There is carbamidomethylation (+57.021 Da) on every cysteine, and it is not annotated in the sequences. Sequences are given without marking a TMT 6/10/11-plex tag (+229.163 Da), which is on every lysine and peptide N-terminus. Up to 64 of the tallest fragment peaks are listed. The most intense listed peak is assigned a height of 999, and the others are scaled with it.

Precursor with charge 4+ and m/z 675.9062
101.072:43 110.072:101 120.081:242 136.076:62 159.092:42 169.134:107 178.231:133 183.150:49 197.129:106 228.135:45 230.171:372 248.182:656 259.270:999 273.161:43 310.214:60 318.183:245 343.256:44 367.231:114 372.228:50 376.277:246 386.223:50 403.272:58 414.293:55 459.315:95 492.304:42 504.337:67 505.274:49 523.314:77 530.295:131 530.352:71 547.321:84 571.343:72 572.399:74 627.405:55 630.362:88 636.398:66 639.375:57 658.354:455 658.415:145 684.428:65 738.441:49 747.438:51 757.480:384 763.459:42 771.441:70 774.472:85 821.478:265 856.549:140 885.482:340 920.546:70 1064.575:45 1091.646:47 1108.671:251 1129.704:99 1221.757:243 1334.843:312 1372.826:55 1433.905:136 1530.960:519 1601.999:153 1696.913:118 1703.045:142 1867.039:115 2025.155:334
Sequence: HYQLNLTAPVLLSQLFTKR
Match confidence: 0.99
Modifications: only the fixed ones
Monoisotopic mass: 2699.5892 Da
Mass error: +2.4 ppm
Share of listed intensity explained: 44%
Bonds covered: 12 of 18
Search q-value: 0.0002
Protein: Benzil reductase ((S)-benzoin forming) (yueD, O32099)
Position in protein: 101-119
Organism: Bacillus subtilis
Peak assignments:
101.072 43 Imm-Q
110.072 101 Imm-H
120.081 242 Imm-F
136.076 62 Imm-Y
159.092 42 unassigned
169.134 107 int(PV-CO)
178.231 133 unassigned
183.150 49 unassigned
197.129 106 int(PV)
228.135 45 int(LN)
230.171 372 tag ion
248.182 656 unassigned
259.270 999 unassigned
273.161 43 unassigned
310.214 60 int(PVL)
318.183 245 unassigned
343.256 44 unassigned
367.231 114 b(1)
372.228 50 unassigned
376.277 246 unassigned
386.223 50 b(4)²⁺
403.272 58 unassigned
414.293 55 unassigned
459.315 95 int(TK)
492.304 42 unassigned
504.337 67 unassigned
505.274 49 unassigned
523.314 77 unassigned
530.295 131 b(2)
530.352 71 unassigned
547.321 84 unassigned
571.343 72 unassigned
572.399 74 unassigned
627.405 55 unassigned
630.362 88 a(3)
636.398 66 unassigned
639.375 57 unassigned
658.354 455 b(3)
658.415 145 unassigned
684.428 65 unassigned
738.441 49 unassigned
747.438 51 unassigned
757.480 384 unassigned
763.459 42 unassigned
771.441 70 b(4)
774.472 85 unassigned
821.478 265 unassigned
856.549 140 unassigned
885.482 340 b(5)
920.546 70 unassigned
1064.575 45 unassigned
1091.646 47 y(7)-NH3
1108.671 251 y(7)
1129.704 99 unassigned
1221.757 243 y(8)
1334.843 312 y(9)
1372.826 55 unassigned
1433.905 136 y(10)
1530.960 519 y(11)
1601.999 153 y(12)
1696.913 118 unassigned
1703.045 142 y(13)
1867.039 115 unassigned
2025.155 334 unassigned

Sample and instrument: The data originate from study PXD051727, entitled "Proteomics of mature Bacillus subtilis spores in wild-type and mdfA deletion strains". The sample was taken from Bacillus subtilis PY79. The sample: strain: PY79; material: mature spores; extract: high pH reversed-phase peptide fraction; fraction: 8. The peptides result from digestion with trypsin. Acquisition was done on Orbitrap Fusion.